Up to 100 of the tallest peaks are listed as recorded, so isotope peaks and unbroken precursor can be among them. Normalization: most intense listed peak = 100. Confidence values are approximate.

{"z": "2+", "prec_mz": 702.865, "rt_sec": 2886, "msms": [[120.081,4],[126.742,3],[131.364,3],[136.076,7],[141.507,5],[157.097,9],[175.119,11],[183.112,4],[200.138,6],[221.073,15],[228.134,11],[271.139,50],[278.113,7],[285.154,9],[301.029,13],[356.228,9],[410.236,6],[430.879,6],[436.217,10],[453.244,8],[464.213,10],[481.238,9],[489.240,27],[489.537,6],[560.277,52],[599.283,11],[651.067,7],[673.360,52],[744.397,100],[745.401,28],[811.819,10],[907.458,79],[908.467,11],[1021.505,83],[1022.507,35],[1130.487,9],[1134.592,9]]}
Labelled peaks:
m/z 744.397: y7
m/z 1021.505: y9
m/z 907.458: y8
m/z 673.360: y6
m/z 560.277: y5
m/z 271.139: b3
m/z 1022.507: y9+i
m/z 745.401: y7+i
m/z 489.240: y4
m/z 908.467: y8+i
m/z 228.134: NL internal
m/z 175.119: y1
m/z 481.238: b5-NH3
m/z 285.154: GNL internal
m/z 1134.592: y10
m/z 157.097: b2
m/z 136.076: imm(Y)
m/z 278.113: NY internal
m/z 200.138: NL-CO internal
Assignment: VGNLNYALANAER - 99%
Chemical formula: C60H97N19O20
Explained intensity: 81%
Bond coverage: 9 of 12
Protein's organism: Candidatus Thiodictyon
Neutral mass: 1403.715 Da
Order taken from the database: V1-G2, N10-E12

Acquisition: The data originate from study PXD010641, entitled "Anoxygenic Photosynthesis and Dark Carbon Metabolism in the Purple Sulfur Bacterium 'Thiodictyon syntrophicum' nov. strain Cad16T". The sample originates from Candidatus Thiodictyon syntrophicum str. Cad16. Recorded for this sample: strain: Cad16T; genome: GCA_002813775.1; material: cells from in situ dialysis bag culture; medium: autotrophic Pfennig's medium II; setting: Lake Cadagno chemocline, in situ. The digest was prepared with trypsin. Measured on Q Exactive (HCD).